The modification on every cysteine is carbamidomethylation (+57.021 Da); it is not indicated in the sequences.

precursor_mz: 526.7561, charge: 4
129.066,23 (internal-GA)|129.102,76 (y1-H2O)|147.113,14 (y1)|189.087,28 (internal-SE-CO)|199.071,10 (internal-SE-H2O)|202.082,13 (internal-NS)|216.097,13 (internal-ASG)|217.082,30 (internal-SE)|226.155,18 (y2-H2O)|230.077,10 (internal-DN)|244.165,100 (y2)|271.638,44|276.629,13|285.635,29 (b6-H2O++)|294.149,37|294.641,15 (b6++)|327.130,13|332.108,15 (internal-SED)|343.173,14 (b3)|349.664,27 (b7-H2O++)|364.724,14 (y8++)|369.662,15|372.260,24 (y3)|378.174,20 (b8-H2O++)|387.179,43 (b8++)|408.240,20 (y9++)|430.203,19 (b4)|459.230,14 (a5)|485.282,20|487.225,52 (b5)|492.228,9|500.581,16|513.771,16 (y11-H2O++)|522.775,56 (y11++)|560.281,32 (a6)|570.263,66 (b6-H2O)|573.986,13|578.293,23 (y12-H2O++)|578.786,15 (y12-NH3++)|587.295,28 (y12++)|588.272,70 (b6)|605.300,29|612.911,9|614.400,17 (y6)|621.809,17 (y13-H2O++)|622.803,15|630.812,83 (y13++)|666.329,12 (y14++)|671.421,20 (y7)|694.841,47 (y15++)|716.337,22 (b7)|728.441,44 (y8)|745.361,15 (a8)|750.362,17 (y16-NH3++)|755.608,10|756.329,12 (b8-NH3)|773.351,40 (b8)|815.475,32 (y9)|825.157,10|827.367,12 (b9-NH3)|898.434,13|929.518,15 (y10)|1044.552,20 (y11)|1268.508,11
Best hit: DRASGTQGASEDNSGGGGKKPK
Probability: 0.99
Mods: none; Elemental formula: C82H138N30O35; Error: +0.6 ppm; Protein match: Retinoic acid-induced protein 1 (RAI1, Q7Z5J4); Species: Homo sapiens

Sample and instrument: The biological source of the sample is Homo sapiens. The digestion used trypsin. Fragmented using HCD.